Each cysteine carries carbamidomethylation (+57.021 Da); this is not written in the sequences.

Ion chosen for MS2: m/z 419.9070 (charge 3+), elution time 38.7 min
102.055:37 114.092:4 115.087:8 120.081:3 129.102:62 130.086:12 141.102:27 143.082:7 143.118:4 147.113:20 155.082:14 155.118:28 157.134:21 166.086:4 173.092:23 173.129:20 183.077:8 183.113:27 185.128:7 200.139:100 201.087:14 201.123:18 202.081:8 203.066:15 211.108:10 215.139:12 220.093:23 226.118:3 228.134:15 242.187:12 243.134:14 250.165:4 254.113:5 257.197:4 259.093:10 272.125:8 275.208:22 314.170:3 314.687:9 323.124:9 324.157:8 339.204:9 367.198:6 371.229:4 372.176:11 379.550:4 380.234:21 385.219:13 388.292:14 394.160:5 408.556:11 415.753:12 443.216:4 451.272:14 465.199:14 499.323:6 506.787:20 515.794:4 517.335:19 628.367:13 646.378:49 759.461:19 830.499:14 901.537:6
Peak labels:
a2	200.139
y1-H2O	129.102
y5	646.378
immonium E	102.055
internal EA-CO	173.092
y2	275.208
y6 2+	380.234
internal AI-CO	157.134
y9-H2O 2+	506.787
y1	147.113
y6	759.461
y4	517.335
b2	228.134
y7	830.499
internal EA	201.087
internal IE	243.134
y3	388.292
y8 2+	451.272
y5-H2O	628.367
internal LK	242.187
y1-NH3	130.086
internal IE-CO	215.139
y7 2+	415.753
internal IEE	372.176
internal EE	259.093
b2-NH3	211.108
y5-H2O 2+	314.687
internal AA-CO	115.087
internal EA-H2O	183.077
internal EAA	272.125
internal AA	143.082
internal AI	185.128
y8	901.537
y4-H2O	499.323
internal EAA-H2O	254.113
y4-H2O 2+	250.165
y9 2+	515.794
y6-H2O 2+	371.229
internal AIEE	443.216
y2-H2O	257.197
internal IEA	314.170
Likeliest peptide: NIEAAIEELKK - near certain
Calculated monoisotopic mass: 1256.6976 Da
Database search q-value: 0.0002
Residues the ladder does not order: N1-I2

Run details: The protease used was trypsin. Spectra were acquired by HCD fragmentation; the instrument was Q Exactive HF.